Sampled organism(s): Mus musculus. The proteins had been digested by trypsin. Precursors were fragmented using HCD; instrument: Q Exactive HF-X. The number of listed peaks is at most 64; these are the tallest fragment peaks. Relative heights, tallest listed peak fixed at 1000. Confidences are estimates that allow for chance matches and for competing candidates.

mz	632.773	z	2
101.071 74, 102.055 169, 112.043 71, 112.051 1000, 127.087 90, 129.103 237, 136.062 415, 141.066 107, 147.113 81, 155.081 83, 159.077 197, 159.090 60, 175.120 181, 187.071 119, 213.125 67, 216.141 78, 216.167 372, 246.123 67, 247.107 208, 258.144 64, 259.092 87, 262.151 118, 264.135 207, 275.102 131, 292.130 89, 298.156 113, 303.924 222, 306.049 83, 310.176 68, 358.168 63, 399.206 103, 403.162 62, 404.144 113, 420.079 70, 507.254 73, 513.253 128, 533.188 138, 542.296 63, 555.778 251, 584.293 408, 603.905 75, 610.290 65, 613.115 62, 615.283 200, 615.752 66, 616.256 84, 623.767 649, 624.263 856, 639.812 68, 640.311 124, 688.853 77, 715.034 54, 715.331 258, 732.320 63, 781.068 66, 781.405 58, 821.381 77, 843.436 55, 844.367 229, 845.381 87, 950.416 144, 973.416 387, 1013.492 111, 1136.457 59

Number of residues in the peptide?
It has 10 residues.

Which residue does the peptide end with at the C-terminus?
Arginine (R).

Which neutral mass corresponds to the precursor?
Mass (neutral) 1263.531 Da, computed as (m/z − 1.00728) × 2.

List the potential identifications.
QYEEMANHSR
Confidence in the match: 0.99
Alternative assignments: none

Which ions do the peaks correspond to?
precursor-NH3++ (624.263); precursor-H2O++ (623.767); y5 (584.293); y8 (973.416); y6 (715.331); y7 (844.367); a2 (264.135); y1 (175.120); E immonium (102.055); b4-NH3 (533.188); b2-NH3 (275.102); y4 (513.253); y2 (262.151); b3-NH3 (404.144); y3 (399.206); b2 (292.130); EE internal (259.092); a1 (101.071); y6++ (358.168); b3-H2O (403.162); y9 (1136.457)